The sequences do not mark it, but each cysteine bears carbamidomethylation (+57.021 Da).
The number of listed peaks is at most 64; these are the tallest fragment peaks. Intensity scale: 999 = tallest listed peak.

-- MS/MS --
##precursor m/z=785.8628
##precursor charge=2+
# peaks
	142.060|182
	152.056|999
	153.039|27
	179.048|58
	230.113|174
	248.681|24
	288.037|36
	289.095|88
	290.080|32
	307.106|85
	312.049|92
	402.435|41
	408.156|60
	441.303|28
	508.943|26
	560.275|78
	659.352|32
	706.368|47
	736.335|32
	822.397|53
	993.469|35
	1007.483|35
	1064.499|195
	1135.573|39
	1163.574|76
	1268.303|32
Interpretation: EYRDTTVAGAVTQC
Match probability: 90%
PTMs: only the fixed ones
Molecular formula: C64H103N19O25S
Calculated monoisotopic mass: 1569.7093 Da
Precursor mass error: +1.1 ppm
Explained intensity: 27%
Backbone bonds with an ion: 6 of 13
From protein: Large ribosomal subunit protein eL20 (rpl-18A, O44480)
Position in protein: 99-112
Neutral mass: 1569.711 Da
Peptide ends: one end was not made by the enzyme
Peak annotations:
| m/z | ion |
|---|---|
| 179.048 | y1 |
| 289.095 | y2-H2O |
| 290.080 | y2-NH3 |
| 307.106 | y2 |
| 408.156 | y3 |
| 993.469 | b9 |
| 1007.483 | y10 |
| 1064.499 | b10 |
| 1135.573 | a11 |
| 1163.574 | b11 |

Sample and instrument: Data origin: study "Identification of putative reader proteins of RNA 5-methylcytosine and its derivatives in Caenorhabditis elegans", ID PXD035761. The sample comes from Caenorhabditis elegans. Experimental condition: material: whole worm lysate, RNA bait pulldown; time: gravid adult; medium: NGM plates with E. coli HB101. Cleavage enzyme: trypsin. Acquisition instrument: Q Exactive. These are deconvoluted peaks, so an ion of higher charge, the precursor included, can appear at its 1+ m/z.